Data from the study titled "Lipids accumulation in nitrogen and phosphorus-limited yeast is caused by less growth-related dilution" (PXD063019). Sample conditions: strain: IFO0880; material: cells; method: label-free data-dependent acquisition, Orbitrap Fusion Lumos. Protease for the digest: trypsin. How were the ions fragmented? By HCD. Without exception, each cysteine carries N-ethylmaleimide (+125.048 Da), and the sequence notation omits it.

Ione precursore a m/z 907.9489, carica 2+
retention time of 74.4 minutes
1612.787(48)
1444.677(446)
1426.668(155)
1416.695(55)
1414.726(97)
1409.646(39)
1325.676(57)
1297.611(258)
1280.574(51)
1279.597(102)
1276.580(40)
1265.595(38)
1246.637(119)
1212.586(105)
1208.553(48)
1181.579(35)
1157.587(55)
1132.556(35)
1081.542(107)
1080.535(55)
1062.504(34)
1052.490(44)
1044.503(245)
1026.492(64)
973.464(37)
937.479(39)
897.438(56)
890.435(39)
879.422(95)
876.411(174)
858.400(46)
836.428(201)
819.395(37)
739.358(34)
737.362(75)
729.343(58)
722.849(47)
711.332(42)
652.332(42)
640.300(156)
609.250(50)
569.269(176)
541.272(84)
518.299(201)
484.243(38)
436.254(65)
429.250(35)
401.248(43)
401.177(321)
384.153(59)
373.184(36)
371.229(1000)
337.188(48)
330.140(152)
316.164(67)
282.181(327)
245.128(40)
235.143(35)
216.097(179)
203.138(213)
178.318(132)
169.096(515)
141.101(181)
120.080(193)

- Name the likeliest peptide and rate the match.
  SQNAPAPAVTDSSAFPALA (high, 99%)

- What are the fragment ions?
  - y(2), 203.138
- y(4), 371.229
- y(5), 518.299
- y(13), 1246.637
- y(15), 1414.726
- b(2), 216.097
- b(3), 330.140
- b(4), 401.177
- b(6), 569.269
- b(8), 737.362
- b(9), 836.428
- b(10), 937.479
- b(11), 1052.490
- b(14), 1297.611
- b(15), 1444.677
- b(17), 1612.787
- b(4)-17, 384.153
- b(9)-17, 819.395
- b(13)-18, 1208.553
- b(14)-18, 1279.597
- b(14)-17, 1280.574
- b(15)-18, 1426.668
- a(4), 373.184
- a(6), 541.272
- internal AP-28, 141.101
- internal AP, 169.096
- internal FP, 245.128
- internal PAL, 282.181
- internal AFP, 316.164
- internal APAP, 337.188
- internal FPAL, 429.250
- internal PAPAV, 436.254
- internal PAVTD, 484.243
- imm(F), 120.080

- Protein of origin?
  Hyaluronan/mRNA-binding protein (Rt10032_c01g0414, A0A511K7X2, Rhodotorula toruloides), residues 310 to 328 (not unique: other genes encoding it, 1).